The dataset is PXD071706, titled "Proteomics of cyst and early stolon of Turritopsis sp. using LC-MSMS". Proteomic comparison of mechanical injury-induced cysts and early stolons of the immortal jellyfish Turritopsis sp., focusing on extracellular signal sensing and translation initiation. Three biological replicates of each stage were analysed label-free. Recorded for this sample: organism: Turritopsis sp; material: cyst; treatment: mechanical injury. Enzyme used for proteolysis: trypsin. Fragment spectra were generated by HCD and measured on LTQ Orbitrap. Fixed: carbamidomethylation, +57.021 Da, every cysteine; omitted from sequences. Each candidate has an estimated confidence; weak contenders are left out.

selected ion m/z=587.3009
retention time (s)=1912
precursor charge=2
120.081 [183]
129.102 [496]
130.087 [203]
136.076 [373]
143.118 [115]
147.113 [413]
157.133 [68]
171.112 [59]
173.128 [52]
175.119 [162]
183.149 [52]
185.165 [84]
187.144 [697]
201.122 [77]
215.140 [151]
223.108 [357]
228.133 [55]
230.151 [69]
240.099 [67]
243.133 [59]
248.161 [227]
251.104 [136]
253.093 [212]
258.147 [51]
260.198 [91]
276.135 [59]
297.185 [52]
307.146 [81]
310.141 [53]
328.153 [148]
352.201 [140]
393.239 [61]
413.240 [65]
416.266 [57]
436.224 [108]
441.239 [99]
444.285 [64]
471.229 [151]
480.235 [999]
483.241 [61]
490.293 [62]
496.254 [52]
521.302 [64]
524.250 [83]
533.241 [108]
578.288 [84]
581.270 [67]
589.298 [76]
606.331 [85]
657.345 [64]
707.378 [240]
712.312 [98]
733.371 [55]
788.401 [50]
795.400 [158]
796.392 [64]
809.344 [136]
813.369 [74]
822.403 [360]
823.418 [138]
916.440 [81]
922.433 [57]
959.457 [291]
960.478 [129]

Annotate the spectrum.
147.113: y1 +K
248.161: y2 +T
436.224: y4 +GM
606.331: y6 +GI
707.378: y7 +T
822.403: y8 +D
352.201: b3 +HIT
795.400: b8
129.102: y1-H2O
130.087: y1-NH3
230.151: y2-H2O
589.298: y6-NH3
578.288: precursor-H2O++
228.133: internal GIG

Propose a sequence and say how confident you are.
1) HITDTGIGMTK [99%]

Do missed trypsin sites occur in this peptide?
No.

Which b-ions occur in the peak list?
b3 and b8.

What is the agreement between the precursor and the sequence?
Compared with the calculated m/z (587.3003), the error amounts to +1.1 ppm.

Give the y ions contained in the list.
y1, y2, y4, y6, y7 and y8.